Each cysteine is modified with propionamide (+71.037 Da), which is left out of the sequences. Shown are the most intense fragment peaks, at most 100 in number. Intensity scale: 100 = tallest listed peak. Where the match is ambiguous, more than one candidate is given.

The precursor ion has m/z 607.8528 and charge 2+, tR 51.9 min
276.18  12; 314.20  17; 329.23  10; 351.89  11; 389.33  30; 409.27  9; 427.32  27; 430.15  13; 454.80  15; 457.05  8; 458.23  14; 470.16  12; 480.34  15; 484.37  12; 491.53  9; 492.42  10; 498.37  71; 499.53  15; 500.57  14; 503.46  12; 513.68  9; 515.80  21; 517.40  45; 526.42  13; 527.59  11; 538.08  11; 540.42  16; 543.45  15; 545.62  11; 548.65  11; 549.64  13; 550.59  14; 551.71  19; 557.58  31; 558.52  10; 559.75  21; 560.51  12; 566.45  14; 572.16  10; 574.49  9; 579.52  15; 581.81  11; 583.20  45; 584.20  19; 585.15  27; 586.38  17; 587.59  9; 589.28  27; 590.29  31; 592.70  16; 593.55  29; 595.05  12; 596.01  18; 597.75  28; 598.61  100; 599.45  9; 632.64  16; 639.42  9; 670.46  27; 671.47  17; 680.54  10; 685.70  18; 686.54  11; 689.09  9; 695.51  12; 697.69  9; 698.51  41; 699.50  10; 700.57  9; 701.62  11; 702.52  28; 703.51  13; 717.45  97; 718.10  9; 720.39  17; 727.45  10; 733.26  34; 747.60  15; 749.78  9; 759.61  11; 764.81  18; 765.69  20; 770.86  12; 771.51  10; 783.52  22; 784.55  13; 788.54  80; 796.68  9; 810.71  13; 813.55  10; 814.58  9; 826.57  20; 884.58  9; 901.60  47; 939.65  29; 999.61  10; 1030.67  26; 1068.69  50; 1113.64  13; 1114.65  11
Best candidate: ALELALSQIEK, probability 99%
Modifications: none
Calculated mass: 1213.6918 Da
Bond coverage: 8 of 10
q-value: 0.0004
Observed mass: 1213.691 Da
Order taken from the database: A1-L2, L6-S7
Marked peaks: 276.18 (y2), 314.20 (b3), 389.33 (y3), 409.27 (b4-H2O), 427.32 (b4), 480.34 (b5-H2O), 498.37 (b5), 499.53 (b5 iso1), 517.40 (y4), 598.61 (prec-H2O++), 698.51 (b7), 717.45 (y6), 771.51 (y7-NH3), 788.54 (y7), 826.57 (b8), 884.58 (y8-NH3), 901.60 (y8), 939.65 (b9), 1030.67 (y9), 1068.69 (b10)

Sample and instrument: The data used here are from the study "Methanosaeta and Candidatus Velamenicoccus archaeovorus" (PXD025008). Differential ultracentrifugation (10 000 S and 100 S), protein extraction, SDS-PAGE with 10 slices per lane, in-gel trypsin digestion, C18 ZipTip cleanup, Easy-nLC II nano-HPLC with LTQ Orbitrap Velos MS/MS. Proteolytic enzyme: trypsin. Setup: LTQ Orbitrap Velos, CID. Fragment tolerance: 0.5 m/z.